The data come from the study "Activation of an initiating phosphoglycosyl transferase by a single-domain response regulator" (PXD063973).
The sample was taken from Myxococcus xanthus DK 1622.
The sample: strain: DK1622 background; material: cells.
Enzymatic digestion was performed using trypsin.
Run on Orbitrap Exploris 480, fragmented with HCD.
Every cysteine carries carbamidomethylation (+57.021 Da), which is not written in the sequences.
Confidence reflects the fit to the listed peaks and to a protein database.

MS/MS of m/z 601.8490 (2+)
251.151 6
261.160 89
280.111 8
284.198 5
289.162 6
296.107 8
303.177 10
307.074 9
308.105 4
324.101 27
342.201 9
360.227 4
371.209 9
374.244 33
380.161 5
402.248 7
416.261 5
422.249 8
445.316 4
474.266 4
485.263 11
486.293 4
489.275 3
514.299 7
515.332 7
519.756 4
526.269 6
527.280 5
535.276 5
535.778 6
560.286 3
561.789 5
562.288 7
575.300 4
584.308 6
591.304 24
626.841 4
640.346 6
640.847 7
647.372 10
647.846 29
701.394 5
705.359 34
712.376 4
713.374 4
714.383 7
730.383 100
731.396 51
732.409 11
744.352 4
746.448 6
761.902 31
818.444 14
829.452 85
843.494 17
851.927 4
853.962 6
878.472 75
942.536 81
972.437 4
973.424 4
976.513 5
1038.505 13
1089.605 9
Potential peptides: {"LFLVEGQLGAR": "firm"}
Formula: C55H91N15O15
Error: +1.3 ppm
Explained intensity: 43%
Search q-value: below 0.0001
Stretches of unproven order: E5-Q7, G9-R11
Peak identities: b2 = 261.160, y3 = 303.177, int(LVE) = 342.201, int(FLV) = 360.227, b3 = 374.244, y4 = 416.261, y7-H2O = 712.376, y7 = 730.383, y8 = 829.452, y9 = 942.536, y10 = 1089.605
Further peaks fit a co-eluting peptide: YCFESLLNR/2 at m/z 601.29, with y2 = 289.162, b2 = 324.101, y3 = 402.248, y4 = 515.332, y7 = 878.472, y8 = 1038.505